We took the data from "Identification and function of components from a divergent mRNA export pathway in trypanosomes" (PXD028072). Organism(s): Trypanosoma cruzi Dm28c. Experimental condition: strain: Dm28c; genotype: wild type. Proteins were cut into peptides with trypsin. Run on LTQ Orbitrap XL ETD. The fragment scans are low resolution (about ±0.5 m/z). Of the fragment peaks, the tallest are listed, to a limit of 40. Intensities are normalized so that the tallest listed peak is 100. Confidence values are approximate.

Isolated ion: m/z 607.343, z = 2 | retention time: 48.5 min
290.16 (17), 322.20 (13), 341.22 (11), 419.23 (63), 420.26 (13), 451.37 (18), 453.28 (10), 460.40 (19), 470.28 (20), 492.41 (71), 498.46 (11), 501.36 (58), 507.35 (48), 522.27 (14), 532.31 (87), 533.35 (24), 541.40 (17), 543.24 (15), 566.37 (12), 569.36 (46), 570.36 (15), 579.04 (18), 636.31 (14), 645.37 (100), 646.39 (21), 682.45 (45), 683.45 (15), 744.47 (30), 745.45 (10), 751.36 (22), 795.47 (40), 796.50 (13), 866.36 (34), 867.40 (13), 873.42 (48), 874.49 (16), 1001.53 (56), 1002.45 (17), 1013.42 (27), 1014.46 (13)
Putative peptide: VIQEVLLEDR
Conf.: 0.99
Calculated mass: 1212.6714 Da
Share of listed intensity explained: 69%
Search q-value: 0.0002
Taxon: Trypanosoma cruzi
Ions assigned:
290.16 17 y_2
322.20 13 ?
341.22 11 b_3
419.23 63 y_3
420.26 13 y_3+i
451.37 18 ?
453.28 10 b_4-NH3
460.40 19 ?
470.28 20 b_4
492.41 71 ?
498.46 11 ?
501.36 58 y_8(2+)
507.35 48 ?
522.27 14 ?
532.31 87 y_4
533.35 24 y_4+i
541.40 17 a_5
543.24 15 ?
566.37 12 ?
569.36 46 b_5
570.36 15 b_5+i
579.04 18 ?
636.31 14 ?
645.37 100 y_5
646.39 21 y_5+i
682.45 45 b_6
683.45 15 b_6+i
744.47 30 y_6
745.45 10 y_6+i
751.36 22 ?
795.47 40 b_7
796.50 13 b_7+i
866.36 34 ?
867.40 13 ?
873.42 48 y_7
874.49 16 y_7+i
1001.53 56 y_8
1002.45 17 y_8+i
1013.42 27 ?
1014.46 13 ?